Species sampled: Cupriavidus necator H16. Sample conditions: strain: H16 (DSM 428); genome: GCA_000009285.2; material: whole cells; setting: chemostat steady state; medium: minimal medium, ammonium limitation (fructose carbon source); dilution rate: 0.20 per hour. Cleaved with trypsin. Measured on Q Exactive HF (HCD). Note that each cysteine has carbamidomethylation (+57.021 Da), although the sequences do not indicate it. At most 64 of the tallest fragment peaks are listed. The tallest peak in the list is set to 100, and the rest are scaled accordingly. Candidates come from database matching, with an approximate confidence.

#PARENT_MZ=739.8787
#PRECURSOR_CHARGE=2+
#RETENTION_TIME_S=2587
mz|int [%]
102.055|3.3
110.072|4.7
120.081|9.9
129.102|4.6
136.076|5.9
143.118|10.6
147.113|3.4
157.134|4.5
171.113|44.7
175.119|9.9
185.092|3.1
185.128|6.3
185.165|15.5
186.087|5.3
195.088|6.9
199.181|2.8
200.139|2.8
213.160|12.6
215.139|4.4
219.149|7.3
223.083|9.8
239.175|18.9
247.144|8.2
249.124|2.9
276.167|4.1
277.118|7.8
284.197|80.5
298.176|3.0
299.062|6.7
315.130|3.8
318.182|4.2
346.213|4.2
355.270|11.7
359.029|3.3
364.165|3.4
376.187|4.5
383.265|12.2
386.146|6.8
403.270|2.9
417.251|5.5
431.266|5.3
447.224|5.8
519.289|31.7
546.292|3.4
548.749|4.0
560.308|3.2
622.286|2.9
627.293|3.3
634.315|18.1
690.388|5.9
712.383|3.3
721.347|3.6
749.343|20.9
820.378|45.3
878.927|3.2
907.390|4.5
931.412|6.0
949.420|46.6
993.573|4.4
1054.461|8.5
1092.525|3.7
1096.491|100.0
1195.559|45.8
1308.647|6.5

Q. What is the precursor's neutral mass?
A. 1477.743 Da, found by subtracting 1.00728 from the m/z and multiplying the difference by 2.

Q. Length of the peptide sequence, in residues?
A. It contains 14 residues.

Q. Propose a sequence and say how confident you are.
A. VAIVFEADDGSVTR
How sure: confident, 99%

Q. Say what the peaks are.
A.
1096.49 → y10
284.20 → b3
949.42 → y9
1195.56 → y11
820.38 → y8
171.11 → b2
519.29 → y5
749.34 → y7
634.32 → y6
185.17 → internal-IV-CO
213.16 → internal-IV
383.27 → b4
355.27 → a4
143.12 → a2
175.12 → y1
120.08 → F immonium
247.14 → internal-VF
277.12 → internal-FE
219.15 → internal-VF-CO
1308.65 → y12
185.13 → internal-AI
931.41 → y9-H2O
447.22 → internal-VFEA
431.27 → internal-AIVF
376.19 → internal-VFE
157.13 → internal-AI-CO
276.17 → y2
548.75 → y10²⁺
102.06 → E immonium
249.12 → internal-FE-CO